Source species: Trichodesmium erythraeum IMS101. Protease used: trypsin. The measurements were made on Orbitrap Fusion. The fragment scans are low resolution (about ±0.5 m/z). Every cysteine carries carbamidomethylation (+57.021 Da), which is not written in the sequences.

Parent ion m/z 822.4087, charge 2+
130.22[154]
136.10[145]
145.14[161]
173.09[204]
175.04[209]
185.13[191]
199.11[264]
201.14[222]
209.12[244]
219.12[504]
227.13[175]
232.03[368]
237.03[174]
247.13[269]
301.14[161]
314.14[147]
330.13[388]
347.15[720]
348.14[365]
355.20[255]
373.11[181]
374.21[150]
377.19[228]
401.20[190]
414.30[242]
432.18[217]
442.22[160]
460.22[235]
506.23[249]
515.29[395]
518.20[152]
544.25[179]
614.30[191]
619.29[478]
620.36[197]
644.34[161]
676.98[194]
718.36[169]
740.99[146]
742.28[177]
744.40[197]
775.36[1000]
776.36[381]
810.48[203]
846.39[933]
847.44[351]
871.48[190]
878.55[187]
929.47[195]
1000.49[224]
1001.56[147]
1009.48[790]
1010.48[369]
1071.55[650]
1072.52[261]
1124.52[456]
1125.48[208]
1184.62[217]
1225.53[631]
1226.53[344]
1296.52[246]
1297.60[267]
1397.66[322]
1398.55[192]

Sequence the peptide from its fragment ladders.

The precursor sits at m/z 822.4087 with charge 2+, so the neutral mass is 1642.803 Da.

y-ion ladder, read starting at the C-terminus, from H2O plus a proton (19.018):
y1 175.04: +156.02 = R
y3 377.19: +202.15 = possibly A + M, or D + S, or T + T (order not shown)
y4 506.23: +129.04 = E
y5 619.29: +113.06 = L/I
y6 718.36: +99.07 = V
y7 775.36: +57.00 = G
y8 846.39: +71.03 = A
y9 1009.48: +163.09 = Y
y10 1124.52: +115.04 = D
y11 1225.53: +101.01 = T
y12 1296.52: +70.99 = A
y13 1397.66: +101.14 = T
From the final y ion to the full peptide (MH+): 246.15 = possibly D + M, or F + V, or M(+15.99) + V (order not shown)

Partial sequence: [246.15 Da]TATDYAGVLE[202.15 Da]R. Read L as L or I.

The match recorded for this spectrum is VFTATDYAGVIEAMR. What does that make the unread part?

246.15: VF, 246.137 by calculation
202.15: AM, 202.078 by calculation
Calculated mass 1642.802 Da; observed 1642.803 Da.

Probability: 0.99
Assignments: {"175.04": "y1", "377.19": "y3", "506.23": "y4", "619.29": "y5", "718.36": "y6", "775.36": "y7", "846.39": "y8", "1009.48": "y9", "1124.52": "y10", "1225.53": "y11", "1296.52": "y12", "1397.66": "y13", "247.13": "b2", "330.13": "b3-H2O", "401.20": "b4-H2O", "219.12": "a2", "136.10": "imm. Y", "620.36": "y5 isotope", "776.36": "y7 isotope", "847.44": "y8 isotope", "1010.48": "y9 isotope", "1125.48": "y10 isotope", "1226.53": "y11 isotope", "1398.55": "y13 isotope"}